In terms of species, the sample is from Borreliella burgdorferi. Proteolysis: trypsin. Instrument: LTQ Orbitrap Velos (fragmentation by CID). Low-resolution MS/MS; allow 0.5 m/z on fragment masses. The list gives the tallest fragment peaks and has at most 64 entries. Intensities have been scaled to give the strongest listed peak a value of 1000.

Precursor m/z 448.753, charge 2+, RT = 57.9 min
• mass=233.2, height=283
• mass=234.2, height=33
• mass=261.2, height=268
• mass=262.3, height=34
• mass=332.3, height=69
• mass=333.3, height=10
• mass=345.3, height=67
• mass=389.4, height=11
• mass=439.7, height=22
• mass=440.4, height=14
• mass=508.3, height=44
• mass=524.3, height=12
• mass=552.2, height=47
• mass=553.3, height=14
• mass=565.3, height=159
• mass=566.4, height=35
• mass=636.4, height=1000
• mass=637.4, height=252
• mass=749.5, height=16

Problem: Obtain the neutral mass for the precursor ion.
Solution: Evaluating 2 × (m/z − 1.00728) gives 895.491 Da.

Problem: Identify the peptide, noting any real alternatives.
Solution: FLAGYGIR
Match probability: 99%

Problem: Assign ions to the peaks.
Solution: 233.2 [a(2)], 261.2 [b(2)], 332.3 [b(3)], 345.3 [y(3)], 439.7 [precursor-H2O²⁺], 508.3 [y(4)], 552.2 [b(5)], 553.3 [b(5) M+1], 565.3 [y(5)], 566.4 [y(5) M+1], 636.4 [y(6)], 637.4 [y(6) M+1]

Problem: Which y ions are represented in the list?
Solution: y3, y4, y5 and y6.

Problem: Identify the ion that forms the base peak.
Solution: For m/z 636.4, the assignment is y(6): the last 6 residues (AGYGIR), charge 1+.